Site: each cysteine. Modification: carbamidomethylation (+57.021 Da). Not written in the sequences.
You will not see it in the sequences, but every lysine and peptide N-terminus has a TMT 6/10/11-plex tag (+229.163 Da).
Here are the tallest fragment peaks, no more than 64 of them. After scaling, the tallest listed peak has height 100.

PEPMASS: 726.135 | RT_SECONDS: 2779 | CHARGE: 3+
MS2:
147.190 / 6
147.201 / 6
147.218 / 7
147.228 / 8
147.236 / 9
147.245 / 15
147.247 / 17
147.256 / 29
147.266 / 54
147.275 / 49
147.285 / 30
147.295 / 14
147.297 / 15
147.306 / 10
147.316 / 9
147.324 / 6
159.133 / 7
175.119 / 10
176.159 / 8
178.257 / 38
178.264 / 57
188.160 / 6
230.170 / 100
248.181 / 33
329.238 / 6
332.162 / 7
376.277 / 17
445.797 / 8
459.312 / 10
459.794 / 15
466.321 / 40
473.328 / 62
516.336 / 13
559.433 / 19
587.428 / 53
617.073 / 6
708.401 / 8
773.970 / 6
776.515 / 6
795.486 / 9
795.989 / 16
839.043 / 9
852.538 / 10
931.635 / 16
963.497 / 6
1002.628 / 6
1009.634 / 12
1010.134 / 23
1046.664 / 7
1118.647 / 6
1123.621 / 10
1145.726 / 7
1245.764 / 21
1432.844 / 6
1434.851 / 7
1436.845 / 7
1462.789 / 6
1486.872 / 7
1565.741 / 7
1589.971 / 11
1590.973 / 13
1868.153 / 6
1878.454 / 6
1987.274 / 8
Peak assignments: y1 +K (376.28), y2 +P (473.33), y4 +TK (931.64), y4^2 (466.32), y5 +D (1046.66), y6 +V (1145.73), y10 (1589.97), y10^2 (795.49), b1 +K (587.43), b4^2 +PYA (459.79), b5^2 +I (516.34), b7 +VD (1245.76), b9^2 +TK (852.54), a1 (559.43), int PYA (332.16), cleaved tag (230.17), y10^2 iso1 (795.99), y10 iso1 (1590.97)
First choice: KPYAIVDTKPK
Posterior probability: 0.99
Formula: C91[13C]16H178N18[15N]4O24
Backbone bonds with an ion: 7 of 10
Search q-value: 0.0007
Neutral mass: 2175.383 Da

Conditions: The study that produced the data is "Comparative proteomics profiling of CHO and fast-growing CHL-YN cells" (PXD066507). The sample is from Cricetulus griseus. Experimental condition: tmt channels: CHO-K1-IgG cells, CHL-YN-IgG cells, lung tissue (triplicates); fraction: 23. The proteins were cleaved with trypsin. The instrument was Orbitrap Fusion Lumos, and the fragmentation method was HCD.